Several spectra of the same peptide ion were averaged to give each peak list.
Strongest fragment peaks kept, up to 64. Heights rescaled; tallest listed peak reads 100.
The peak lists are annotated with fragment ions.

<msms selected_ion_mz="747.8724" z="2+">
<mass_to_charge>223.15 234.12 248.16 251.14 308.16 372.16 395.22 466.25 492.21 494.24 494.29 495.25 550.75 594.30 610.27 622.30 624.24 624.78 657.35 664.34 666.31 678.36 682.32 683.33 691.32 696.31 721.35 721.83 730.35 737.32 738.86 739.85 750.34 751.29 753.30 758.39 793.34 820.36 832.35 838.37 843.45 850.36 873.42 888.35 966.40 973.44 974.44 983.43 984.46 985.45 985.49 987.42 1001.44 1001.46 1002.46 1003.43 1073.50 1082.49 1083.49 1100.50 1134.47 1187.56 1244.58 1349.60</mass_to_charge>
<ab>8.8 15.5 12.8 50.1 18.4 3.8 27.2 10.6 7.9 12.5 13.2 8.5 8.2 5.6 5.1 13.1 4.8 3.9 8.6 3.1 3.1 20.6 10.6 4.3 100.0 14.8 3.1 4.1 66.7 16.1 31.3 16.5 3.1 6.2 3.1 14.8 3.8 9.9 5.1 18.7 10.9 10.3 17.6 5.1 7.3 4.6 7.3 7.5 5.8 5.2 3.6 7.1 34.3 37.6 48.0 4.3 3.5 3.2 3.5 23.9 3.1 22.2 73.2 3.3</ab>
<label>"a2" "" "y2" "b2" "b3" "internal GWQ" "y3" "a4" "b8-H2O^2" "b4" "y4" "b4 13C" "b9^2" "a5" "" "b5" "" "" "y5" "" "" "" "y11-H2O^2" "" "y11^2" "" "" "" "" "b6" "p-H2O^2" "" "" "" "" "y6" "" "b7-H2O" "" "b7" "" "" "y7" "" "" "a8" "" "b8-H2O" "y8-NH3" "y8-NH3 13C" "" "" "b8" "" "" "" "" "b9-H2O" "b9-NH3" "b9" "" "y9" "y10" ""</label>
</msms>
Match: LHGWQDTYVFTK - firm, 99%
Mods: none; Chemical formula: C71H99N17O19; Calculated monoisotopic mass: 1493.7303 Da; Explained intensity: 64%; Backbone bonds with an ion: 10 of 11; Residues whose order the peaks leave open: T11-K12

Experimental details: The sample is from Zea mays. Fragmented using CID.